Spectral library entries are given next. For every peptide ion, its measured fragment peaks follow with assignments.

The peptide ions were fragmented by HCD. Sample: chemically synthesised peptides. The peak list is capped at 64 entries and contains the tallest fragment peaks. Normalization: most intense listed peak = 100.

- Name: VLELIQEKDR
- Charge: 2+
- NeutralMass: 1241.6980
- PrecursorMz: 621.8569
m/z (Th),RelativeIntensity,Annotation
129.103,3.0,
147.113,1.5,
175.119,27.1,y1
185.165,99.5,a2
199.180,3.7,int. LI-CO
213.086,2.0,
213.160,83.8,b2
215.139,11.2,int. LE-CO
225.124,1.7,int. LE-H2O
227.176,2.3,int. LI
242.149,2.1,int. IQ
243.134,26.1,int. LE
258.108,1.5,int. QE
290.146,8.8,y2
314.208,2.9,a3
326.244,1.4,
329.169,2.9,y5-H2O^2
329.661,3.0,y5-NH3^2
338.169,2.5,
338.209,1.7,int. LEL-H2O
342.202,67.7,b3
355.234,1.5,int. LIQ
356.218,14.7,int. LEL
384.213,1.5,
394.716,11.1,y6^2
410.266,2.1,
418.241,19.0,y3
427.291,7.1,a4
437.277,1.7,b4-H2O
441.306,1.6,
451.259,26.0,y7^2
455.286,25.5,b4
469.302,3.1,int. LELI
498.262,1.8,
506.775,26.1,y8-H2O^2
515.780,46.6,y8^2
523.351,1.4,
529.274,1.8,y4-H2O
540.375,2.9,a5
547.283,29.5,y4
554.312,3.1,
568.373,3.6,b5
572.322,55.9,y9^2
577.314,1.8,
612.852,3.7,parent-H2O^2
613.347,4.5,parent-NH3^2
613.840,1.8,
657.331,8.0,y5-H2O
658.317,14.4,y5-NH3
675.342,88.4,y5
696.429,1.4,b6
771.396,4.3,y6-NH3
788.426,87.9,y6
797.434,2.7,
838.423,1.8,
856.436,2.7,
884.479,4.9,y7-NH3
901.510,63.2,y7
970.517,1.6,
1012.543,9.9,y8-H2O
1013.533,8.3,y8-NH3
1030.553,100.0,y8
1068.588,2.9,b9
1143.639,10.6,y9
Reliability: 0.99

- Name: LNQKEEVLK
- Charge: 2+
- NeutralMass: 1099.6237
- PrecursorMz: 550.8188
m/z (Th),RelativeIntensity,Annotation
129.102,30.3,y1-H2O
130.086,25.3,y1-NH3
132.077,3.8,
147.113,61.7,y1
183.113,17.6,
200.139,9.1,a2
211.108,15.8,b2-NH3
226.082,4.1,
228.134,36.1,b2
239.151,4.4,
240.134,7.0,
242.186,5.8,y2-H2O
243.109,10.9,int. NQ
245.161,4.5,
257.161,3.8,int. QK
260.197,35.0,y2
337.151,5.8,
339.165,3.8,b3-NH3
354.177,4.2,
356.193,12.7,b3
358.160,6.4,int. EEV
359.265,13.4,y3
373.224,4.2,y6^2
407.226,5.4,
428.250,21.1,y7-H2O^2
428.744,35.1,y7-NH3^2
437.255,12.7,y7^2
442.249,4.8,
450.236,4.7,
468.246,6.3,
476.759,19.9,
477.253,24.3,
485.764,32.6,y8-NH3^2
488.309,15.0,y4
494.277,100.0,y8^2
499.762,9.5,
533.302,7.1,
533.796,7.5,
541.816,6.7,parent-H2O^2
542.307,34.5,parent-NH3^2
596.308,6.5,b5-NH3
597.289,5.4,
599.340,13.0,y5-H2O
613.332,6.9,b5
614.316,5.2,
617.350,39.0,y5
709.389,5.1,
710.373,5.6,
725.349,3.8,b6-NH3
727.414,5.8,
728.352,5.6,
742.374,15.9,b6
745.445,49.6,y6
813.447,4.7,a7
824.416,7.6,b7-NH3
841.442,30.1,b7
855.488,9.7,y7-H2O
856.479,24.6,y7-NH3
873.505,36.3,y7
937.502,3.9,b8-NH3
954.525,11.6,b8
970.521,10.3,y8-NH3
987.547,14.5,y8
998.515,12.9,
Reliability: 0.99